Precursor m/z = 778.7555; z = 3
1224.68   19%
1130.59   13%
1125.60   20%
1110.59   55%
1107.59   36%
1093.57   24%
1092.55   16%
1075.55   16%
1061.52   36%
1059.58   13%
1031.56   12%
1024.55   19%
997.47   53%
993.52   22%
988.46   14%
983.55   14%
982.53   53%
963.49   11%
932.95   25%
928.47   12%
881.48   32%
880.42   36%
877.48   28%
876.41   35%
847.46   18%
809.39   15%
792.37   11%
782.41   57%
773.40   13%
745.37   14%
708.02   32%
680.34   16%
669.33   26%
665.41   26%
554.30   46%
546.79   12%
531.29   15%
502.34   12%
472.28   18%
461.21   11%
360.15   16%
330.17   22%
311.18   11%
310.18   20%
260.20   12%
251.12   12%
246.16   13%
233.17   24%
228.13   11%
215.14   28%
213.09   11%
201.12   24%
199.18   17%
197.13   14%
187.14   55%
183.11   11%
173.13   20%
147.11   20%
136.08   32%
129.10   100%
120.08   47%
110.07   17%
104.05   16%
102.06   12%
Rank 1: FIKIYPDFTVQTVIDLMYK, probability 0.99
Mods: none | Calculated monoisotopic mass: 2333.2381 Da | Bonds covered: 13 of 18 | Neutral mass: 2333.245 Da | Stretches of unproven order: F1-I4, P6-D7, L16-M17
Explained peaks:
1224.68   19% (b10)
1130.59   13% (?)
1125.60   20% (b9)
1110.59   55% (y9)
1107.59   36% (b9-18)
1093.57   24% (y9-17)
1092.55   16% (?)
1075.55   16% (?)
1061.52   36% (?)
1059.58   13% (?)
1031.56   12% (?)
1024.55   19% (b8)
997.47   53% (?)
993.52   22% (?)
988.46   14% (?)
983.55   14% (?)
982.53   53% (y8)
963.49   11% (?)
932.95   25% (?)
928.47   12% (?)
881.48   32% (y7)
880.42   36% (?)
877.48   28% (b7)
876.41   35% (?)
847.46   18% (?)
809.39   15% (?)
792.37   11% (?)
782.41   57% (y6)
773.40   13% (?)
745.37   14% (?)
708.02   32% (?)
680.34   16% (?)
669.33   26% (y5)
665.41   26% (b5)
554.30   46% (y4)
546.79   12% (y9-18^2+)
531.29   15% (?)
502.34   12% (b4)
472.28   18% (?)
461.21   11% (internal PDFT)
360.15   16% (internal PDF)
330.17   22% (?)
311.18   11% (?)
310.18   20% (y2)
260.20   12% (?)
251.12   12% (?)
246.16   13% (?)
233.17   24% (a2)
228.13   11% (internal VQ)
215.14   28% (?)
213.09   11% (internal PD)
201.12   24% (internal TV)
199.18   17% (?)
197.13   14% (?)
187.14   55% (?)
183.11   11% (internal TV-18)
173.13   20% (internal TV-28)
147.11   20% (y1)
136.08   32% (imm(Y))
129.10   100% (y1-18)
120.08   47% (imm(F))
110.07   17% (?)
104.05   16% (imm(M))
102.06   12% (?)

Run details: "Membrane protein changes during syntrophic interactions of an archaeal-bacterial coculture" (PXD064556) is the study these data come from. Organisms in this study: Nitratidesulfovibrio vulgaris str. Hildenborough and Methanococcus maripaludis S2. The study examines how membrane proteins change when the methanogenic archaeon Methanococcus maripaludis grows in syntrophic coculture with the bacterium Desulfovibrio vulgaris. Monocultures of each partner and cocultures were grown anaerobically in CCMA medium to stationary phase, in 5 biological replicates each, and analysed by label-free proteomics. Conditions of this sample: treatment: monoculture; material: whole cells; medium: CCMA medium, anaerobic, 37 °C; time: stationary phase. Peptides were generated by digestion with trypsin. The peptide ions were fragmented by HCD; the mass spectrometer was Orbitrap Exploris 480.